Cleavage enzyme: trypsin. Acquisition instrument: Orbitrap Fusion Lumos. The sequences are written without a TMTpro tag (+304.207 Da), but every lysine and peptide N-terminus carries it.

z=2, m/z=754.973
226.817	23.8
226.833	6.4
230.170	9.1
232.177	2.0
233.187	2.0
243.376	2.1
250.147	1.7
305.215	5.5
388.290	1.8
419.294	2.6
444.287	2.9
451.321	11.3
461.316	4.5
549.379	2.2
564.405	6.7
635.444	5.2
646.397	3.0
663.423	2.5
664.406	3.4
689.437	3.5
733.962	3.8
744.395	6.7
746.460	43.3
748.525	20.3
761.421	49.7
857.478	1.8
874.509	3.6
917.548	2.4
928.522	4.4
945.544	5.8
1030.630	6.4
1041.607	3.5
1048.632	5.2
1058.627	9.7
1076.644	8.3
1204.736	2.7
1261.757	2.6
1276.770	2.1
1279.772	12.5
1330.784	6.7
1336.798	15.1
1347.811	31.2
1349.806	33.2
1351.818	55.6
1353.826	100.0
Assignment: RANDIALK
Estimated probability: 0.99
Alternative assignments: -
PTMs: only the fixed ones
Chemical formula: C54[13C]14H119N15[15N]4O18
Theoretical neutral mass: 1507.9332 Da
Matched intensity: 37%
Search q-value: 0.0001
Interpreted peaks: 451.321: y1; 564.405: y2; 635.444: y3; 748.525: y4; 1048.632: y7; 461.316: b1; 646.397: b3; 761.421: b4; 874.509: b5; 945.544: b6; 1058.627: b7; 1030.630: y7-H2O; 744.395: b4-NH3; 857.478: b5-NH3; 928.522: b6-NH3; 1041.607: b7-NH3; 917.548: a6; 746.460: parent-NH3^2; 305.215: cleaved tag